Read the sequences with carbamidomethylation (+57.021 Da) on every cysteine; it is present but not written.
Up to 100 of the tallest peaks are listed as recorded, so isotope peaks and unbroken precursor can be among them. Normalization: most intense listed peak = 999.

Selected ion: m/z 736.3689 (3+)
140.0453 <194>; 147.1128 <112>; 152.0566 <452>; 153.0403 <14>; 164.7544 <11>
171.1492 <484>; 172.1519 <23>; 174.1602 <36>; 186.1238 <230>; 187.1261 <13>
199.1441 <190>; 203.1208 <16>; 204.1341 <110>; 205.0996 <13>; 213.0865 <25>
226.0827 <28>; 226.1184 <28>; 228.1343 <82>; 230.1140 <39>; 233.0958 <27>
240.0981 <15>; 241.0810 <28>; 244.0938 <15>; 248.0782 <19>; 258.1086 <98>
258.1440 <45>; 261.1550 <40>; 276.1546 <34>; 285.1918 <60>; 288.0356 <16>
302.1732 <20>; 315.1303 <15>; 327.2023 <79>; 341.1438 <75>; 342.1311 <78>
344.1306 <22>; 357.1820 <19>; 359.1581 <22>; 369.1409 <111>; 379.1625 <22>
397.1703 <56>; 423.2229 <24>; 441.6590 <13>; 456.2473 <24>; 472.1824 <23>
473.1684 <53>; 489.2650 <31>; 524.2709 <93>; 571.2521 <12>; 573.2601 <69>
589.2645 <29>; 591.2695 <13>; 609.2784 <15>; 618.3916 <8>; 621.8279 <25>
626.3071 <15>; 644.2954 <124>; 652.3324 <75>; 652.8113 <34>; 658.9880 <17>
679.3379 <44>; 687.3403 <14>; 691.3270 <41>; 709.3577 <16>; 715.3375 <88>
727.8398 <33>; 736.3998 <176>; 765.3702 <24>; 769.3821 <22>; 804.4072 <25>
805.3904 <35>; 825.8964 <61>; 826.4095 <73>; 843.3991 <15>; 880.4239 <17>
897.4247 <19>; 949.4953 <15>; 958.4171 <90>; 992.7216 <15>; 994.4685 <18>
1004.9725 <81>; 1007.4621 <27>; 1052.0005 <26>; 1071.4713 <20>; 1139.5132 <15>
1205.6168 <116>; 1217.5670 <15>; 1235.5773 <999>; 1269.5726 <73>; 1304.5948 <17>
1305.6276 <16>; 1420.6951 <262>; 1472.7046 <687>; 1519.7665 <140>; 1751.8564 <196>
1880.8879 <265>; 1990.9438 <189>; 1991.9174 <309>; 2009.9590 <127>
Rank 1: VVQETMVGKPEDEIQTFEK, 99%
PTMs: none | Molecular formula: C96H155N23O34S | Calculated mass: 2206.0828 Da | Mass error: +1.0 ppm | Cleavages seen: 12 of 18 | Stretches of unproven order: G8-K9, P10-I14
Matched peaks: y1 147.1128 | a2 171.1492 | a2 13C 172.1519 | internal-GK 186.1238 | internal-GK 13C 187.1261 | b2 199.1441 | internal-TM-CO 205.0996 | internal-VQ 228.1343 | internal-QT 230.1140 | internal-TM 233.0958 | internal-QE-H2O 240.0981 | internal-QE 258.1086 | y2-H2O 258.1440 | y2 276.1546 | internal-VGK 285.1918 | b3 327.2023 | internal-QET-H2O 341.1438 | internal-PED 342.1311 | internal-QET 359.1581 | y3 423.2229 | b4 456.2473 | y4 524.2709 | y5 652.3324 | b7-H2O 769.3821 | y14++ 825.8964 | b8-H2O 826.4095 | y17++ 1004.9725 | y10-H2O 1217.5670 | y10 1235.5773 | y12 1420.6951 | y13 1519.7665 | y15 1751.8564 | y16 1880.8879 | y17-H2O 1990.9438 | y17-NH3 1991.9174

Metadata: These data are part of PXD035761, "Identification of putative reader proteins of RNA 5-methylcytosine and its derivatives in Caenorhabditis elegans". Derived from Caenorhabditis elegans. Whole-worm lysate pulldown with biotinylated modified RNA baits; TCEP reduction, iodoacetamide alkylation, Lys-C/trypsin digestion, C18 desalting; nano RP-LC (50 cm EASY-Spray C18, 4 h gradient) on Q Exactive, DDA top-15 HCD; MaxQuant, iBAQ. Recorded for this sample: material: whole worm lysate, RNA bait pulldown; time: gravid adult; medium: NGM plates with E. coli HB101. The proteins were cleaved with trypsin. Measurements were performed with Q Exactive as the instrument. Processing: isotope clusters collapsed and converted to charge 1; other peaks left as measured.